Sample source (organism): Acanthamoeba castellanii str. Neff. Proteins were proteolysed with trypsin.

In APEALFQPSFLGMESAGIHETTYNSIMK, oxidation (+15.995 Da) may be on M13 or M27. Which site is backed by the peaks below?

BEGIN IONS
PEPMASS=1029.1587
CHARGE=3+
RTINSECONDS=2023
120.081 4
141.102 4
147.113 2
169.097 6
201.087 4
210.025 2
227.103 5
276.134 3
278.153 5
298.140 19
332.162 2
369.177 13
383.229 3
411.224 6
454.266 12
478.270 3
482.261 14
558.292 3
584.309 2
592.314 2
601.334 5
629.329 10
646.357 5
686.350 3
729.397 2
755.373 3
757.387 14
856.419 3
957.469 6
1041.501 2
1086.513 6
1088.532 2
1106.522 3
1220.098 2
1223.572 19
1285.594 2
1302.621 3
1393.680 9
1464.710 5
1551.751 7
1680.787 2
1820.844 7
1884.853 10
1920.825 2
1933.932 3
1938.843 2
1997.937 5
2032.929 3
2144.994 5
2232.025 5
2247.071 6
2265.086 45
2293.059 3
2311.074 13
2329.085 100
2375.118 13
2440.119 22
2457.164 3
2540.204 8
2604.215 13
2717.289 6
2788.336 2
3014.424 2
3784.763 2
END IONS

Modified at M13: APEALFQPSFLGM[Oxidation]ESAGIHETTYNSIMK. Take y10 at 1223.572, y12 at 1393.680 and y14 at 1551.751: this evidence fits M13 and not M27.

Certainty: very strong
Annotated peaks: y1 +K (147.113), y2 +M (278.153), y4 +SI (478.270), y5 +N (592.314), y6 +Y (755.373), y7 +T (856.419), y8 +T (957.469), y9 +E (1086.513), y10 +H (1223.572), y12 +GI (1393.680), y13 +A (1464.710), y14 +S (1551.751), y15 +E (1680.787), y17 +GM[Oxidation] (1884.853), y18 +L (1997.937), y19 +F (2144.994), y20 +S (2232.025), y21 +P (2329.085), y22 +Q (2457.164), y23 +F (2604.215), y23(2+) (1302.621), y24 +L (2717.289), y25 +A (2788.336), y27 +PE (3014.424), b2 +AP (169.097), b3 +E (298.140), b4 +A (369.177), b5 +L (482.261), b6 +F (629.329), b7 +Q (757.387), b10 +PSF (1088.532), y17-64 (1820.844), y18-64 (1933.932), y21-64 (2265.086), y21-18 (2311.074), y22-17 (2440.119), y23-64 (2540.204), b21-18(2+) (1106.522), a2 (141.102), a5 (454.266), a6 (601.334), a7 (729.397), EA internal (201.087), PE internal (227.103), FQ internal (276.134), PSF internal (332.162), PEAL internal (411.224), PEALF internal (558.292), PEALFQ internal (686.350), F immonium (120.081)